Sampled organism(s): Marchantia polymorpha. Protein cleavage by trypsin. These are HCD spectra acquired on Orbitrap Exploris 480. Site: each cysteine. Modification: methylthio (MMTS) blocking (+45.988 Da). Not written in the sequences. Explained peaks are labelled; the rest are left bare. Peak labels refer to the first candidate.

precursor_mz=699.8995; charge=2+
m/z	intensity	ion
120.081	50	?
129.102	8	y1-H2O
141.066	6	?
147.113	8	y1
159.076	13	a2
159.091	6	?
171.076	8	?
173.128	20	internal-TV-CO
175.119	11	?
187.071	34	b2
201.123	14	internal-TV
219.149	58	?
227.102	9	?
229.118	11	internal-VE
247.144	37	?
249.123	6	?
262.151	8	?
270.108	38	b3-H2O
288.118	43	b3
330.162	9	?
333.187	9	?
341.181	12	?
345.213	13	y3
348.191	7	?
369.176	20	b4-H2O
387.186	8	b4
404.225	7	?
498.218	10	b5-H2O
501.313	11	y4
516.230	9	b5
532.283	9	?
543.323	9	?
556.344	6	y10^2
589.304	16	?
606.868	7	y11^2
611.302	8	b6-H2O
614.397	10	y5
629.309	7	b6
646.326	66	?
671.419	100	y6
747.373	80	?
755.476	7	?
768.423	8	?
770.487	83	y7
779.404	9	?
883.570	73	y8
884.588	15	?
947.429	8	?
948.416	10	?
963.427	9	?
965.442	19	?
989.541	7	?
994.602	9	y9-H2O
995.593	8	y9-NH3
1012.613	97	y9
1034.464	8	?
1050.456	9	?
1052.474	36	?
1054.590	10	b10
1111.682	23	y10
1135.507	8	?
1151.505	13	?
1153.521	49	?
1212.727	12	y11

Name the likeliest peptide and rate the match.
GETVELVGLRPTK (confidence 99%)

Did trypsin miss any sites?
Zero missed sites.

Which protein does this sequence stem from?
Elongation factor Tu (AXG93_1052s1180, A0A176VVX8), residues 362 to 374 (other genes whose proteins hold it: 1).

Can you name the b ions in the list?
b2, b3, b4, b5, b6 and b10.

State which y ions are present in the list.
y1, y3, y4, y5, y6, y7, y8, y9, y10 and y11.